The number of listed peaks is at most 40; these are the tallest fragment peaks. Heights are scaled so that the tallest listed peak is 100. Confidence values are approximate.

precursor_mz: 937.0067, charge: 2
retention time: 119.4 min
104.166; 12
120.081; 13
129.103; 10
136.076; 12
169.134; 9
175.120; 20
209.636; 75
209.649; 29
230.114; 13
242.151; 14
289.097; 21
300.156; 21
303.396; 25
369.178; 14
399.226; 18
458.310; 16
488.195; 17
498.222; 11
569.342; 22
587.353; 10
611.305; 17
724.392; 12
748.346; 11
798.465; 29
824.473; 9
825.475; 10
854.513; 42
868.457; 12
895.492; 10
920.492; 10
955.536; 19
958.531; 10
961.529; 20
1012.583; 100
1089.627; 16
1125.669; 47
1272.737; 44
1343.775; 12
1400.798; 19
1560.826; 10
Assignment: IAGAC(cam)GAFIGTPAEVALVR
Confidence: near certain
Mods: carbamidomethylation on C5; Formula: C83H137N23O24S; Precursor mass error: +3.3 ppm; Bond coverage: 10 of 18; Protein: Mitochondrial 2-oxoglutarate/malate carrier protein (Dmel\CG1907, Q9VAJ9); Position in protein: 124-142; Species: Drosophila melanogaster; Residues whose order the peaks leave open: I1-G3, G10-T11, P12-V15, A16-V18
Ions assigned:
175.120,y1
458.310,y4
854.513,y8
1012.583,y10
1125.669,y11
1272.737,y12
1343.775,y13
1400.798,y14
1560.826,y15
242.151,b3
748.346,b8
289.097,internal-GAC(cam)
300.156,internal-AEV
120.081,imm. F

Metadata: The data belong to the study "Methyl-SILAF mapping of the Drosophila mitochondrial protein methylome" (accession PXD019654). The sample under study is from Drosophila melanogaster. The proteins underwent trypsin digestion. Dissociation method: HCD.